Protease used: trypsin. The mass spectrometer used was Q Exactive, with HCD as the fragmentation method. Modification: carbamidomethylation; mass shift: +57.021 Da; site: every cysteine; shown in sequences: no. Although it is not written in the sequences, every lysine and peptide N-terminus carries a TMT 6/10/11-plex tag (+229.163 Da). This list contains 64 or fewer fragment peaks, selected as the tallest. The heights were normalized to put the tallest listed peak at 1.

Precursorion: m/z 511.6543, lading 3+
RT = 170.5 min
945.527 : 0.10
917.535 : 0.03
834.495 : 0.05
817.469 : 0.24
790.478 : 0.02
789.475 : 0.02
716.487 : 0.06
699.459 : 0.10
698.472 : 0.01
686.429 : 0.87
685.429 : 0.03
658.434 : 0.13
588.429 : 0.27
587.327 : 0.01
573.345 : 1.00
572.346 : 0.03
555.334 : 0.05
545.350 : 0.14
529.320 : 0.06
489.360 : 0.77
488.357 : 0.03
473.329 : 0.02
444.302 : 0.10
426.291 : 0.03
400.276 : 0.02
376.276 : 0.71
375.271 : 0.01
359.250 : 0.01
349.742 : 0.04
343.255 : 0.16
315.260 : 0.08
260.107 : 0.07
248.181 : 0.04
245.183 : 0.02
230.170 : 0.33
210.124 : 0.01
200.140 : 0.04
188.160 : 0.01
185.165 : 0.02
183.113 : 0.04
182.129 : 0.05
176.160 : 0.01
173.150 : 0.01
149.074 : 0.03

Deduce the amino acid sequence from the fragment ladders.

A neutral mass of 1531.941 Da follows from the precursor at m/z 511.6543 with charge 3+.

y ions: C-terminus first, starting mass water plus a proton (19.018):
y1 376.276: +357.258 = K(+229.16)
y2 489.360: +113.084 = L/I
y3 588.429: +99.069 = V
y4 716.487: +128.058 = Q
Step from the last y ion to MH+: 816.46 = an unread stretch

b ladder from the N-terminus, baseline proton = 1.007:
b1 343.255: +342.248 = L/I with the terminal +229.16
b2 444.302: +101.047 = T
b3 573.345: +129.043 = E
b4 686.429: +113.084 = L/I
b5 817.469: +131.040 = M
b6 945.527: +128.058 = Q
Mass difference, last b ion to MH+ minus H2O: 569.41 = an unread stretch

Record: peptide ITELMQVLK, matched; mass 1531.941 Da, calculated. The steps do not tell L from I, so the letters chosen there are not shown by the ladders.

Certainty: high
Assignments:
whole tag	230.170
y2²⁺	245.183
internal MQ	260.107
a1	315.260
b1	343.255
y1-NH3	359.250
y1	376.276
b2-H2O	426.291
b2	444.302
y2	489.360
a3	545.350
b3-H2O	555.334
b3	573.345
y3	588.429
a4	658.434
b4	686.429
y4-H2O	698.472
y4-NH3	699.459
y4	716.487
a5	789.475
b5	817.469
a6	917.535
b6	945.527